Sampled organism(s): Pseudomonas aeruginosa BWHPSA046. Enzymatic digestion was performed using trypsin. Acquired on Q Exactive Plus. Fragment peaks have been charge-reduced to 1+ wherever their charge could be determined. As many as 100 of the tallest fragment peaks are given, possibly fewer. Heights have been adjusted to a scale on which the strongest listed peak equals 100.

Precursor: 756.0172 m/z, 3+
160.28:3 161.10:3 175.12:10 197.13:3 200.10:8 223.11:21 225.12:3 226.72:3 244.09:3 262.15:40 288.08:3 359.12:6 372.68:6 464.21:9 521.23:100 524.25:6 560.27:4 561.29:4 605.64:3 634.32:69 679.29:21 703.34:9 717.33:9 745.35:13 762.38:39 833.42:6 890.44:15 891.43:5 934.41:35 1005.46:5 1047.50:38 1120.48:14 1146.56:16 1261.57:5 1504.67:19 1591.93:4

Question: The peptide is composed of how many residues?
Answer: The peptide is 21 residues long.

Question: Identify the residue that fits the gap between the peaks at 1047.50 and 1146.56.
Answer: The interval measures 99.06 and matches valine (V), residue mass 99.07.

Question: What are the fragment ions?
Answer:
- y1, 175.12
- int. AQ, 200.10
- a2, 223.11
- int. DGA, 244.09
- y2, 262.15
- int. DDG, 288.08
- int. DDGA, 359.12
- y7-H2O 2+, 372.68
- y4, 464.21
- y5, 521.23
- b9 2+, 524.25
- y6, 634.32
- b5, 679.29
- b13 2+, 717.33
- y7-NH3, 745.35
- y7, 762.38
- y8, 833.42
- y9, 890.44
- b8, 934.41
- y10, 1005.46
- b9, 1047.50
- y11, 1120.48
- b10, 1146.56
- b11, 1261.57
- b14, 1504.67

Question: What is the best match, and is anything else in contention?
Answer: SYYQHPSAIVDDGAQIGSDSR
Confidence: 99%

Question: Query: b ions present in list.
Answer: b5, b8, b9, b10, b11, b13 and b14.